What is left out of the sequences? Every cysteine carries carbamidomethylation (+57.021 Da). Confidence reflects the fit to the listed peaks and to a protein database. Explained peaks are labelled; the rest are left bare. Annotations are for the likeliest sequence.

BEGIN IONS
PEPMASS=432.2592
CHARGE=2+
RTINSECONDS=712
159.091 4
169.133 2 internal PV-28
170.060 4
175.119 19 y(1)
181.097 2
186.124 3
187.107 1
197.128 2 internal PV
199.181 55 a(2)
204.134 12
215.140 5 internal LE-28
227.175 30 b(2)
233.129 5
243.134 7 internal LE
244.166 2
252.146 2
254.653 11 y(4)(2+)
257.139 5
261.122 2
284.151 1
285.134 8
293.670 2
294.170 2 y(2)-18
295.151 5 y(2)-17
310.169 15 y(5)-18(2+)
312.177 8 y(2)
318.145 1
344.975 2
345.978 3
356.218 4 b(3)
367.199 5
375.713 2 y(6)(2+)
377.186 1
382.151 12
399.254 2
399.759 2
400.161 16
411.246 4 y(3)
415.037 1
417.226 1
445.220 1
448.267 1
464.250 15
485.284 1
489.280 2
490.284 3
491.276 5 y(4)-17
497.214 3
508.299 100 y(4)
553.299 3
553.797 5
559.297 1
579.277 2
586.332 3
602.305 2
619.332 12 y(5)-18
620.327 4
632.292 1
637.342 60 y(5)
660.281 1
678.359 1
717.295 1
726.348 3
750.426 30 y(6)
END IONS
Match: ILEPVHR
How sure: very high, 99%
Also possible: none close
Modifications: none
Calculated monoisotopic mass: 862.5025 Da
Error: +1.6 ppm
Matched intensity: 71%
Bond coverage: 6 of 6
Probable co-eluting peptide: HFDPYGK/2 at m/z 432.21, with y(2) = 204.13; b(2) = 285.13; y(3) = 367.20; b(3) = 400.16; y(4) = 464.25; b(4) = 497.21; y(5) = 579.28; b(5) = 660.28; b(6) = 717.30; y(6) = 726.35

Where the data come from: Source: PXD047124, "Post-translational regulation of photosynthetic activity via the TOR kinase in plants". Source species: Nicotiana benthamiana. Experimental condition: material: leaf; treatment: vehicle (DMSO). Protein digestion was performed with trypsin. The measurements used Q Exactive as the mass spectrometer and HCD for fragmentation.